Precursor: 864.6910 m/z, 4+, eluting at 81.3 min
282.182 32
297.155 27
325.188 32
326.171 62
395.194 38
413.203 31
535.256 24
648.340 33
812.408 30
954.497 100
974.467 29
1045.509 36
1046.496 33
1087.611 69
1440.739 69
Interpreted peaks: y(4) at 535.26 | y(5) +I at 648.34 | y(7) +YY at 974.47 | y(8) +A at 1045.51 | y(14)-NH3++ at 812.41 | b(3)-H2O at 282.18 | internal IPN at 325.19 | internal PLD at 326.17 | internal PLDS at 413.20
First choice: LSVPTYGLQC[+57.0215]TQAAPLDSIPNLAAYYIDC[+57.0215]IK [60%]

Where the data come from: Material from Mus musculus was analysed. The sample: strain: GAN-KP gastric cancer cells; material: extracellular vesicles from conditioned medium. enzyme=trypsin. Spectra from Q Exactive.